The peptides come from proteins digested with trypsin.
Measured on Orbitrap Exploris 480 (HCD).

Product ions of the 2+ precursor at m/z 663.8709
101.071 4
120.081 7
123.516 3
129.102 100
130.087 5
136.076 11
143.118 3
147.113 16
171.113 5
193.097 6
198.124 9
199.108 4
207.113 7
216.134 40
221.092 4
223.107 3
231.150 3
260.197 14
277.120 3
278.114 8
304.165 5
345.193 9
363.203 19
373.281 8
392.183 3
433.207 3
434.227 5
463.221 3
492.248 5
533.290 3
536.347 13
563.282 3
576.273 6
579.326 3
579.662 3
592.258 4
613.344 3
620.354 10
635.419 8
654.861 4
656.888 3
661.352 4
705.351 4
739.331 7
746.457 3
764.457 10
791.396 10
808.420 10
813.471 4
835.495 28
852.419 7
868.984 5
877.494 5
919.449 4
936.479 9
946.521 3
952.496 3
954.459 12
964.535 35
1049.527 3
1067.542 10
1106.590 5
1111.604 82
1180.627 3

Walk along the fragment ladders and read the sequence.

The precursor at m/z 663.8709 with charge 2+ has a neutral mass of 1325.727 Da.

y fragments, read from the C-terminus, starting with one water and one proton (19.018):
y1 147.113: +128.095 = K
y2 260.197: +113.084 = L/I
y3 373.281: +113.084 = L/I
y4 536.347: +163.066 = Y
y5 635.419: +99.072 = V
y6 764.457: +129.038 = E
y7 835.495: +71.038 = A
y8 964.535: +129.040 = E
y9 1111.604: +147.069 = F
Remainder from the last y ion to MH+: 215.13 = a gap, perhaps K + S

b-ion ladder, read starting at the N-terminus, from a single proton (1.007):
b2 216.134: +215.127 = a gap, perhaps K + S
b3 363.203: +147.069 = F
b4 492.248: +129.045 = E
b5 563.282: +71.034 = A
b7 791.396: +228.114 = a gap, perhaps D + L/I, or E + V
b8 954.459: +163.063 = Y
b9 1067.542: +113.083 = L/I
b10 1180.627: +113.085 = L/I
Beyond the last b ion, up to the whole peptide (MH+, less water): 128.10 = K

Putting the steps together: [215.127 Da]FEAEVYLLK. This is not a full sequence. L is written for L/I.

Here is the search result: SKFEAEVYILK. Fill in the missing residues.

SK weighs 215.127, for the gap of 215.127.
Peptide mass: 1325.723 Da (calculated).

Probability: 99%
Fragment ions: 120.08 (immonium F); 129.10 (y(1)-H2O); 130.09 (y(1)-NH3); 136.08 (immonium Y); 147.11 (y(1)); 198.12 (b(2)-H2O); 199.11 (b(2)-NH3); 216.13 (b(2)); 260.20 (y(2)); 277.12 (int(FE)); 345.19 (b(3)-H2O); 363.20 (b(3)); 373.28 (y(3)); 392.18 (int(EVY)); 463.22 (int(AEVY)); 492.25 (b(4)); 536.35 (y(4)); 563.28 (b(5)); 620.35 (y(10)²⁺); 635.42 (y(5)); 654.86 (prec-H2O²⁺); 764.46 (y(6)); 791.40 (b(7)); 835.50 (y(7)); 946.52 (y(8)-H2O); 954.46 (b(8)); 964.54 (y(8)); 1049.53 (b(9)-H2O); 1067.54 (b(9)); 1111.60 (y(9)); 1180.63 (b(10))